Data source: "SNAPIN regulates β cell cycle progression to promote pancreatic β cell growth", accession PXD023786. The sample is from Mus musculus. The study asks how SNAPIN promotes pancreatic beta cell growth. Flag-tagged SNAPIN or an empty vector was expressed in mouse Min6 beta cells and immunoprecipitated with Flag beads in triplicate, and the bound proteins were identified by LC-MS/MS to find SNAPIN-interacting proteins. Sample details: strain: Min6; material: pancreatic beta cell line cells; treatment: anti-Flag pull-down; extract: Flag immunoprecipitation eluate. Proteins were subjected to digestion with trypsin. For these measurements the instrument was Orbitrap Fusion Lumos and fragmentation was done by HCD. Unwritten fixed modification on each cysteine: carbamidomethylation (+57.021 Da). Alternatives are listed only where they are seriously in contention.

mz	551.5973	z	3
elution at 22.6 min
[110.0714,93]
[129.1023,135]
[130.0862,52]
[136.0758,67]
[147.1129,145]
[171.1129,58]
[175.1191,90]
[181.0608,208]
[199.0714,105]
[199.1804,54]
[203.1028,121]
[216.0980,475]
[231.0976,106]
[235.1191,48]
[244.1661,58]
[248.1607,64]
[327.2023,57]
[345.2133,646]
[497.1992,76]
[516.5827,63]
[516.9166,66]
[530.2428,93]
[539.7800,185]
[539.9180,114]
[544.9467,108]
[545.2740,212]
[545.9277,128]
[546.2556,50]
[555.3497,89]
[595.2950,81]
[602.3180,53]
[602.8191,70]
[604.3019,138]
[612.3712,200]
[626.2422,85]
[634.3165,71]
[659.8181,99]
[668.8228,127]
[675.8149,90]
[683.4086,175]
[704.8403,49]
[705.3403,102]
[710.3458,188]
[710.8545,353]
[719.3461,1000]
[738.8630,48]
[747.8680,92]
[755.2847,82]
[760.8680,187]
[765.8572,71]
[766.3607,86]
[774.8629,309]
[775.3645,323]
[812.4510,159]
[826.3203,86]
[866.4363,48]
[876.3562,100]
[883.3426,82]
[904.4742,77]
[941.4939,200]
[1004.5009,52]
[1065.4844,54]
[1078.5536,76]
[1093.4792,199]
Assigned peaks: 110.0714 (Imm-H); 129.1023 (y1-18); 130.0862 (y1-17); 147.1129 (y1); 199.0714 (b2-17); 203.1028 (internal-TE-28); 216.0980 (b2); 231.0976 (internal-TE); 248.1607 (y2); 327.2023 (y3-18); 345.2133 (y3); 497.1992 (internal-TEEH); 539.7800 (y10^2); 555.3497 (y5); 595.2950 (y11-18^2); 604.3019 (y11^2); 612.3712 (y6); 659.8181 (y12-18^2); 668.8228 (y12^2); 683.4086 (y7); 710.3458 (y13-18^2); 719.3461 (y13^2); 774.8629 (y14-17^2); 775.3645 (y14-17^2 isotope); 812.4510 (y8); 941.4939 (y9); 1078.5536 (y10)
Sequence: SQTEEHEEAGPLPTK (99%)
Mods: none; Elemental formula: C69H109N19O28; Mass error: +0.7 ppm; Measured neutral mass: 1651.770 Da